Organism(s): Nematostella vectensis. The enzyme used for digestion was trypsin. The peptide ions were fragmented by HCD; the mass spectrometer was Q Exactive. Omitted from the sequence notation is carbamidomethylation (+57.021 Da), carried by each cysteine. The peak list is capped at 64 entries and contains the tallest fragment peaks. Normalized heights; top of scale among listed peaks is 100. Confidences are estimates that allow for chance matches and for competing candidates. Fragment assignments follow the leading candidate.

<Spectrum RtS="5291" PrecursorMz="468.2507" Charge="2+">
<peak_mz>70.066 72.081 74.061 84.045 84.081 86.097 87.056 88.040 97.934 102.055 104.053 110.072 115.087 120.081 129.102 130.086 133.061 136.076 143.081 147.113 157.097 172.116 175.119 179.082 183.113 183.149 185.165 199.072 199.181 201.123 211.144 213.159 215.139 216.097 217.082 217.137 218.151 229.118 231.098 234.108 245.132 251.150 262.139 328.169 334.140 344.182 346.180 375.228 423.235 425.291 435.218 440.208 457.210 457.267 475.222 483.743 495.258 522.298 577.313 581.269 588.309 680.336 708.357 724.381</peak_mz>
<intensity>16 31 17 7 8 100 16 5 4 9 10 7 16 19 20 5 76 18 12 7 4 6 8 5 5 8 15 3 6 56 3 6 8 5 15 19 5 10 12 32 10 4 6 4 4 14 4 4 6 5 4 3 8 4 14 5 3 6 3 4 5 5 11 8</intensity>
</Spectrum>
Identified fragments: 72.08 (immonium V), 84.05 (immonium Q-NH3), 84.08 (immonium K-NH3), 86.10 (immonium L/I), 115.09 (a1), 120.08 (immonium F), 129.10 (y1-H2O), 130.09 (y1-NH3), 143.08 (b1), 147.11 (y1), 423.24 (b4-H2O), 495.26 (y5), 680.34 (y7)
ID: [Carbamyl]-VLGQGSFGK (confidence 0.45)